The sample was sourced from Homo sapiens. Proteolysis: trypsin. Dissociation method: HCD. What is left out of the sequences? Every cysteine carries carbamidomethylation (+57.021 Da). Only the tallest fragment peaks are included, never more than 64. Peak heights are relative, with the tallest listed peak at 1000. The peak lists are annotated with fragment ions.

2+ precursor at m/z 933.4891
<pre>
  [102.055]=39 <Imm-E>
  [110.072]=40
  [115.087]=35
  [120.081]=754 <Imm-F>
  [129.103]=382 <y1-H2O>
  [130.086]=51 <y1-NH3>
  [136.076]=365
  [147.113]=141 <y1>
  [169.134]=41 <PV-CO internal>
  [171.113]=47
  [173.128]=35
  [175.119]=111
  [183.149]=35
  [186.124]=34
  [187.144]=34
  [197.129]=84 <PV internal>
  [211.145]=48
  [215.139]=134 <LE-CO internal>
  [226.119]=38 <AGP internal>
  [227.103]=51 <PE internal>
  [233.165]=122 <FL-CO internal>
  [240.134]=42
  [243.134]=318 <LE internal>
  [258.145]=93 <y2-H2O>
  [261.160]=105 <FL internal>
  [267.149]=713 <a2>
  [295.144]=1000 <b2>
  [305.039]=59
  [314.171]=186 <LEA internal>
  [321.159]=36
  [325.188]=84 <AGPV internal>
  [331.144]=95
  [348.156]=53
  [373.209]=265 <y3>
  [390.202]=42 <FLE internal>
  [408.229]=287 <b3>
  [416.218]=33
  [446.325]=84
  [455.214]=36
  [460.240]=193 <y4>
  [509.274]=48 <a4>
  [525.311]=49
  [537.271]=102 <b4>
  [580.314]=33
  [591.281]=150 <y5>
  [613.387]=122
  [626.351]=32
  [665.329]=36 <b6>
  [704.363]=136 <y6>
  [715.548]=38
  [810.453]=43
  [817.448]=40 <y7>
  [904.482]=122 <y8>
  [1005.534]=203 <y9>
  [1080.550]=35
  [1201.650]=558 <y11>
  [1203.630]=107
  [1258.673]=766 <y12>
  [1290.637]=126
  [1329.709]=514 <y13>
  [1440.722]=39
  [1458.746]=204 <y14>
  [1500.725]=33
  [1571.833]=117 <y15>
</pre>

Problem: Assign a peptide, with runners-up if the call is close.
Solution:
1) FFLEAGPVTSLLMSPEK: 99%

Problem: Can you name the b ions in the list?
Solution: b2, b3, b4 and b6.

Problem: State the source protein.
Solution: WD repeat-containing protein 72 (WDR72, Q3MJ13), residues 505 to 521.

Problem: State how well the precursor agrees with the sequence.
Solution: Taking 933.4895 as the calculated m/z, the error equals -0.4 ppm.